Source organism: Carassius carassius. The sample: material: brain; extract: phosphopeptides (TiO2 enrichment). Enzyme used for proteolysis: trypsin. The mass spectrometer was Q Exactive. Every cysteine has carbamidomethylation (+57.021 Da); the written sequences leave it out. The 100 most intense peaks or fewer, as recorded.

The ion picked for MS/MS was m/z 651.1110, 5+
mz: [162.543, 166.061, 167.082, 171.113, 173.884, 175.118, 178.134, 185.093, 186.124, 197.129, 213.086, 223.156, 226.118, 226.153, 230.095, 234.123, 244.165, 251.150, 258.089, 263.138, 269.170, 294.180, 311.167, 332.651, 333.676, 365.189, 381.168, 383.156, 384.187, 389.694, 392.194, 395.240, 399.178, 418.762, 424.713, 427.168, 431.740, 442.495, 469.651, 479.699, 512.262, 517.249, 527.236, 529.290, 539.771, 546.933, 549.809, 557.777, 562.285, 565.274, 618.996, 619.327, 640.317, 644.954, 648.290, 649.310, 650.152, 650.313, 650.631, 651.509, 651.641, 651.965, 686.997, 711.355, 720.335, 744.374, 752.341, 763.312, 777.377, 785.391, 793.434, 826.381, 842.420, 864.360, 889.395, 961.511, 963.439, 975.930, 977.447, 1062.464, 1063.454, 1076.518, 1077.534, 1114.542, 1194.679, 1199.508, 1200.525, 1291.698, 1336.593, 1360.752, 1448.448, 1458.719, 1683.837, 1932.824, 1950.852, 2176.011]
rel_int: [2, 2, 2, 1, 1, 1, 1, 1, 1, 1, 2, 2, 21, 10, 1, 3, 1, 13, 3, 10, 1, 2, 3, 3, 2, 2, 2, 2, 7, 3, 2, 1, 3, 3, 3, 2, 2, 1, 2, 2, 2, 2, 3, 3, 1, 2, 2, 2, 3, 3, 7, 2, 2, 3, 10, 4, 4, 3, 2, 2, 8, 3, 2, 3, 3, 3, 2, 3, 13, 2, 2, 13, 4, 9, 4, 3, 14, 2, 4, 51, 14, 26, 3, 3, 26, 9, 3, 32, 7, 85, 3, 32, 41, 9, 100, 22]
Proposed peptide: LHNFHQLADPKPCFTFVHPTTDMNNNR
How sure: 0.99
Molecular formula: C143H211N43O41S2; Mass error: -0.1 ppm; Intensity explained: 39%; Bonds covered: 16 of 26
Peak identities: 175.118 y1, 517.249 y4, 648.290 y5, 763.312 y6, 864.360 y7, 1062.464 y9, 1199.508 y10, 565.274 y14(3+), 1950.852 y16, 975.930 y16(2+), 2176.011 y18, 251.150 b2, 365.189 b3, 512.262 b4, 649.310 b5, 777.377 b6, 961.511 b8, 1076.518 b9, 1932.824 y16-18, 223.156 a2, 399.178 int HNF, 527.236 int NFHQ, 752.341 int PCFTFV, 650.313 b5 13C